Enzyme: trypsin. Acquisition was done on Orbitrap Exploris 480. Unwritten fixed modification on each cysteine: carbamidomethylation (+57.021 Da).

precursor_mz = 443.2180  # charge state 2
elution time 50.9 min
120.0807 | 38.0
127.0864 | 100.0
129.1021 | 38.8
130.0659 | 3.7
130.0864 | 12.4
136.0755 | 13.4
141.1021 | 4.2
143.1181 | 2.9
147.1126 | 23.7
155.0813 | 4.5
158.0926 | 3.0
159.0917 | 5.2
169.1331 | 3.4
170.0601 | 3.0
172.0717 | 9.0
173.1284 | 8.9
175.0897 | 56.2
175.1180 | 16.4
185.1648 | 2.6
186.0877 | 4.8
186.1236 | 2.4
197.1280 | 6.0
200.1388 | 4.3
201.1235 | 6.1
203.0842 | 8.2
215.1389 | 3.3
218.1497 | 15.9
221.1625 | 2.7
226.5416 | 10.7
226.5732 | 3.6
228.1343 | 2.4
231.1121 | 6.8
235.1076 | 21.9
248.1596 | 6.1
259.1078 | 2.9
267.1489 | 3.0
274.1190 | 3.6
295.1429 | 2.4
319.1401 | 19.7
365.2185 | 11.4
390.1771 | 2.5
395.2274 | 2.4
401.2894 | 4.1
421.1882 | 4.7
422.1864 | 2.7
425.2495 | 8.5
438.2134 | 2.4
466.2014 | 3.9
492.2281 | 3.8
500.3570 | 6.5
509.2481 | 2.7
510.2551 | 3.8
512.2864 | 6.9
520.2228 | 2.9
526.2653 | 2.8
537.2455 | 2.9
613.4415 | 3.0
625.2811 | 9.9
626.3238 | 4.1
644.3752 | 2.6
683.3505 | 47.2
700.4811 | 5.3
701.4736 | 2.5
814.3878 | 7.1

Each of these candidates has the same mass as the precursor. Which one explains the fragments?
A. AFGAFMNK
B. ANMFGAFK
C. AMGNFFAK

Result: C, AMGNFFAK.

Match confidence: 99%
Explained peaks:
- y1, 147.1126
- y2, 218.1497
- y3, 365.2185
- y4, 512.2864
- y5, 626.3238
- y6, 683.3505
- y7, 814.3878
- b2, 203.0842
- y1-H2O, 129.1021
- y1-NH3, 130.0864
- y2-H2O, 200.1388
- y2-NH3, 201.1235
- a2, 175.0897
- GNF internal, 319.1401
- Imm-F, 120.0807